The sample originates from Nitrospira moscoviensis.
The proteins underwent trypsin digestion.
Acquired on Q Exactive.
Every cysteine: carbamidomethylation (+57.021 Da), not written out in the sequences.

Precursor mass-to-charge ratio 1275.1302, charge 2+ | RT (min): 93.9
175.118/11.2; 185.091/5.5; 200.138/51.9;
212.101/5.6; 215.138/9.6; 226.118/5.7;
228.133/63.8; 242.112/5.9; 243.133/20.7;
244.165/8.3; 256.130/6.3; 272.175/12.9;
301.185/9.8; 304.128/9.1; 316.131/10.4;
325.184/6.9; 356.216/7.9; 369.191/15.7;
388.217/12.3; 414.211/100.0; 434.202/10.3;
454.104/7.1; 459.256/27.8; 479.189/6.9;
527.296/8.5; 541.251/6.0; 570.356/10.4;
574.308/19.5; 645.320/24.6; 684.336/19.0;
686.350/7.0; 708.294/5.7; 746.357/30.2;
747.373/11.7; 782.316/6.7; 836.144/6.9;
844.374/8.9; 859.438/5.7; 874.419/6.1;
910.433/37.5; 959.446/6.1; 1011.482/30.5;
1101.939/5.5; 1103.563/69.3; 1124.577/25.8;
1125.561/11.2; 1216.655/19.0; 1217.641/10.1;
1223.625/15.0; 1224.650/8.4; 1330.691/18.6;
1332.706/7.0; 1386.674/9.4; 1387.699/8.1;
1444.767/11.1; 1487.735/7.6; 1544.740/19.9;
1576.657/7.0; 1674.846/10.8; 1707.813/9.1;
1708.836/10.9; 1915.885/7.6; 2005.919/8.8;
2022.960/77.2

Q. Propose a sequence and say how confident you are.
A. NIWIPSMYGTYVITPEHLSGDR
Confidence: fairly confident

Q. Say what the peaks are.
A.
175.118 → y1
185.091 → internal-PS
200.138 → a2
215.138 → internal-IT
228.133 → b2
316.131 → internal-PSM
414.211 → b3
434.202 → y4
527.296 → b4
684.336 → y6
910.433 → y8
1011.482 → y9
1124.577 → y10
1223.625 → y11
1386.674 → y12
1487.735 → y13
1544.740 → y14
1707.813 → y15
2005.919 → y18-NH3
2022.960 → y18

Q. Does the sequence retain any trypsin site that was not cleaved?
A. No.

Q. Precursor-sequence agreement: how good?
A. The deviation from the calculated m/z of 1275.1283 is +1.5 ppm.

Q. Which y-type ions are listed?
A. y1, y4, y6, y8, y9, y10, y11, y12, y13, y14, y15 and y18.

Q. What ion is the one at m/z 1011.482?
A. Peak m/z 1011.482 -> y9: the last 9 residues (TPEHLSGDR), charge 1+.